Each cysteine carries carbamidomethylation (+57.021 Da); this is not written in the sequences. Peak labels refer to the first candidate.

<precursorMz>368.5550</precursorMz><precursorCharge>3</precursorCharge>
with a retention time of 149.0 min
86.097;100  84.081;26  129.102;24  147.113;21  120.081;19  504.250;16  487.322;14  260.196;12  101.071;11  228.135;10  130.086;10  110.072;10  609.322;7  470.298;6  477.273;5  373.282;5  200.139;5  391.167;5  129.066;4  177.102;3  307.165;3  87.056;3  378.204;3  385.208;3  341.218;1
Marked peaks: y1 at 147.113, y2 at 260.196, y3 at 373.282, y4 at 487.322, b3 at 391.167, b4 at 504.250, y1-H2O at 129.102, y1-NH3 at 130.086, y4-NH3 at 470.298, int LN-CO at 200.139, int LN at 228.135, int LLN at 341.218, K-NH3 immonium at 84.081, L/I immonium at 86.097, N immonium at 87.056
ID: M[Oxidation]KDLLNLLK 0.99
Formula: C49H90N12O14S
Calculated monoisotopic mass: 1102.6420 Da
Mass error: +1.0 ppm
Backbone bonds with an ion: 6 of 8
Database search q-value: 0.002
Protein match: DNA-directed RNA polymerase subunit beta' (rpoC, Q88QP1)
Order taken from the database: M1-D3

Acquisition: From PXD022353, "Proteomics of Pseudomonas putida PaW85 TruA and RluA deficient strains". Organism of origin: Pseudomonas putida KT2440. Sample details: strain: PaW85 (KT2440 isogenic); material: whole cells; genotype: truA deletion; medium: M9 glucose + casamino acids; time: mid-log phase. Proteolysis was carried out with trypsin. Spectra from LTQ Orbitrap XL.